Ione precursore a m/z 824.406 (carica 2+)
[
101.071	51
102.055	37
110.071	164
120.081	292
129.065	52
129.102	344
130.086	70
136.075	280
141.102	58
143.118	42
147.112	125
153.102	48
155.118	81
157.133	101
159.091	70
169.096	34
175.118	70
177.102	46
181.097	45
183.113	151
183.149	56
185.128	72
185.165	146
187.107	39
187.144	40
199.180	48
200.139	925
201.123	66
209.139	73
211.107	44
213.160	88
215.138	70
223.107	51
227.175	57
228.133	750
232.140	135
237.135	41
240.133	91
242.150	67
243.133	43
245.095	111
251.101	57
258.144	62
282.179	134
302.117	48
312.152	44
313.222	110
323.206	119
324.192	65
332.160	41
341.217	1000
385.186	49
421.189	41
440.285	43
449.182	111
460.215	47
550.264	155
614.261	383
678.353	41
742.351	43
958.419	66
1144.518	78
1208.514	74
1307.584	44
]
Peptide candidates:
* NLLVSYSEKPM(+15.99)GFF	highly likely, 90%
Modified residues: oxidation on M11
Molecular formula: C77H114N16O22S
Monoisotopic mass: 1646.8014 Da
Cleavages seen: 6 of 13
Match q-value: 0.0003
Order not shown by the fragments: N1-L2, S5-Y6, S7-E8, P10-F14
Ion assignments:
102.055 imm(E)
120.081 imm(F)
136.075 imm(Y)
169.096 internal-VS-H2O
185.165 internal-LV-CO
187.107 internal-VS
199.180 internal-LL-CO
200.139 a2
211.107 b2-NH3
213.160 internal-LV
223.107 internal-SY-CO
227.175 internal-LL
228.133 b2
240.133 internal-EK-H2O
245.095 internal-PM(+15.99)
251.101 internal-SY
258.144 internal-EK
302.117 internal-PM(+15.99)G
313.222 a3
323.206 b3-H2O
324.192 b3-NH3
341.217 b3
440.285 b4
449.182 internal-PM(+15.99)GF
550.264 y5-CH4SO
614.261 y5
678.353 y6-CH4SO
742.351 y6
958.419 y8
1144.518 y10-CH4SO
1208.514 y10
1307.584 y11

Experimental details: Proteolysis: trypsin. What were the spectra measured on? Q Exactive. The software merged each recognised isotope cluster into one peak at charge 1.